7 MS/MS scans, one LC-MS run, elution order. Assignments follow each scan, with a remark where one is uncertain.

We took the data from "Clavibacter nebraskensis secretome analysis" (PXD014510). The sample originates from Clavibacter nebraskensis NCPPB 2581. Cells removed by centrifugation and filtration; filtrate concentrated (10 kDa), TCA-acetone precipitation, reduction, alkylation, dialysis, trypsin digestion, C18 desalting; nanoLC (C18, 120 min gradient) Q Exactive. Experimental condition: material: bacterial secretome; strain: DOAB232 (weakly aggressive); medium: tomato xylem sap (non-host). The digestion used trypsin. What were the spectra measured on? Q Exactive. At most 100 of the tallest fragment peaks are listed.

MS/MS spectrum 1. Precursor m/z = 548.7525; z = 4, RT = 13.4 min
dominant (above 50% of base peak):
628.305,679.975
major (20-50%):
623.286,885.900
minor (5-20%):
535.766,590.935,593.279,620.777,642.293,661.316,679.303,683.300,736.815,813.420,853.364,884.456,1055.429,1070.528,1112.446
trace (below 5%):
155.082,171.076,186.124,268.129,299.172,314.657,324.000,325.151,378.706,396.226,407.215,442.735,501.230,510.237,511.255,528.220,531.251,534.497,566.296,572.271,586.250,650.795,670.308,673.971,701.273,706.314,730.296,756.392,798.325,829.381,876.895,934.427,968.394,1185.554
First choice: no confident match

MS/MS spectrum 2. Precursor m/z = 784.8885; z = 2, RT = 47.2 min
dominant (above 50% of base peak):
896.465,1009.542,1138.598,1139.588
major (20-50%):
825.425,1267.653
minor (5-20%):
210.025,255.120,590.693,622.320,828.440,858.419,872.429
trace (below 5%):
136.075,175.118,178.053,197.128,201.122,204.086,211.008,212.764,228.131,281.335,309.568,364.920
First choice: GSGTQEIATTMAFVR (0.90)
Formula: C66H109N19O23S | Matched intensity: 54% | Bond coverage: 5 of 14 | Residues whose order the peaks leave open: G1-Q5, T9-V14
Annotation: y8 (896.47); y9 (1009.54); y10 (1138.60); y7 (825.43); y1 (175.12)

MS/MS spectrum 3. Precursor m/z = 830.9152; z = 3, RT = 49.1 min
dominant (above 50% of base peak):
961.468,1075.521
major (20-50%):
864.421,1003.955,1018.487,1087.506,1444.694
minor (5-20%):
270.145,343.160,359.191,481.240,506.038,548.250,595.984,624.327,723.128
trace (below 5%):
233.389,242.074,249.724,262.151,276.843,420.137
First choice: none found

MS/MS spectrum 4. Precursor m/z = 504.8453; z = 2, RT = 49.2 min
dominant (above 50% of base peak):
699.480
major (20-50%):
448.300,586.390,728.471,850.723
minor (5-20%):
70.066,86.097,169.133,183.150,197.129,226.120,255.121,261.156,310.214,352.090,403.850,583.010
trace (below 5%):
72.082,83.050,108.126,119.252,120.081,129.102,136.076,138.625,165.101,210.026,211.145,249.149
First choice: LPVILLVNK (0.70)
Annotation: y6 (699.48); y5 (586.39); y8++ (448.30); internal-PV-CO (169.13); b3 (310.21); internal-PV (197.13); a2 (183.15); imm. L/I (86.10); y2 (261.16); imm. P (70.07); y1-H2O (129.10); b2 (211.15); imm. V (72.08)

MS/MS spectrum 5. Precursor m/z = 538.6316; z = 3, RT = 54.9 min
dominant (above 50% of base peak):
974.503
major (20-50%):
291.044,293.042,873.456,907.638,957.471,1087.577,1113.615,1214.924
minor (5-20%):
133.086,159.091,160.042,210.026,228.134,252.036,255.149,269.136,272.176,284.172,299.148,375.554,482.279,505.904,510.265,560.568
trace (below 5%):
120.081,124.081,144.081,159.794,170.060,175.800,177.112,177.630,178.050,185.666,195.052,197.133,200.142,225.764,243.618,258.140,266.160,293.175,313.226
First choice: WLGGLLTNFQTVHK (0.75)
Annotation: y8 (974.50); y9 (1087.58); y8-NH3 (957.47); y7 (873.46); a2 (272.18); y2 (284.17); internal-LGG (228.13); imm. W (159.09); y2-H2O (266.16); imm. F (120.08)

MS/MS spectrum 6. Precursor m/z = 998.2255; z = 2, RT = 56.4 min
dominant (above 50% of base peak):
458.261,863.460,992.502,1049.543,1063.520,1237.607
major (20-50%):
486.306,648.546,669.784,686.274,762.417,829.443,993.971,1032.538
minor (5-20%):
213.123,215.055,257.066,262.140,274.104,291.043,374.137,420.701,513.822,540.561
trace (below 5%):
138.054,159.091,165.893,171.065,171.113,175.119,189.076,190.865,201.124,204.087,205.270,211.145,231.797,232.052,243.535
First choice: unassigned

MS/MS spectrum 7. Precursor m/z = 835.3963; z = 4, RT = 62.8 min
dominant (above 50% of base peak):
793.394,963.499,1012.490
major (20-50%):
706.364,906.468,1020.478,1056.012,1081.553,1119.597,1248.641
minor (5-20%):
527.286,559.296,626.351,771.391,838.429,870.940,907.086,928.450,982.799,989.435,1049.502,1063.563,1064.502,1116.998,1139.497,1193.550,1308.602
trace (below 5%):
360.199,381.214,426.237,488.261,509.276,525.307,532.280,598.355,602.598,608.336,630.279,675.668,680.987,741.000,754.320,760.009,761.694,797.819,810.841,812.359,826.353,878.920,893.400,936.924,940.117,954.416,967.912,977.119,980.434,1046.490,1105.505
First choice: not identified